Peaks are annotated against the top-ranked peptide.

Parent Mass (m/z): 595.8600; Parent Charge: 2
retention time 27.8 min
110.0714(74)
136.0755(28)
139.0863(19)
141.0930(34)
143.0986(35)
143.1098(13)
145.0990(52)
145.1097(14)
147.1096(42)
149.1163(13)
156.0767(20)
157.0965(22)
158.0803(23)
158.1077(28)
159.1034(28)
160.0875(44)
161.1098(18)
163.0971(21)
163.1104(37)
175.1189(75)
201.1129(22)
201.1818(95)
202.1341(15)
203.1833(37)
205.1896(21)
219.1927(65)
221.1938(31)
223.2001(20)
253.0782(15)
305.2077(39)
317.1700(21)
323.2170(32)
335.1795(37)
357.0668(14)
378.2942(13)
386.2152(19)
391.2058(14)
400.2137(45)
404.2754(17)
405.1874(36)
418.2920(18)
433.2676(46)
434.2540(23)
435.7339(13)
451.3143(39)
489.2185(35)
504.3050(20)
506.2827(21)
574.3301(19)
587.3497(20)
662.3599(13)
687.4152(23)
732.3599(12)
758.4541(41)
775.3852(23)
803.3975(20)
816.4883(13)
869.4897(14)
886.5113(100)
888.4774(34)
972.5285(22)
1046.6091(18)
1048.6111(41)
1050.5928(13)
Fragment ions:
175.12: y1
433.27: b1
504.31: b2
574.33: y5
587.35: prec-NH3++
687.42: y6
758.45: y7
816.49: b5
Proposed sequence: [iTRAQ8plex]-QALAQVTR
Confidence in the match: 90%
PTMs: an iTRAQ 8-plex tag on the N-terminus; Formula: C44[13C]7H91N16[15N]O15; Cleavages seen: 5 of 7; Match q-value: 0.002; Stretches of unproven order: A4-Q5, V6-T7

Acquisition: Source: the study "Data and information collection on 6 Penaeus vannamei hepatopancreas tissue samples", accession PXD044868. Origin (species): Penaeus vannamei. Conditions of this sample: material: hepatopancreas; treatment: white spot syndrome virus infection; time: 12 h post infection. Digest: trypsin. Spectrometer: Q Exactive HF.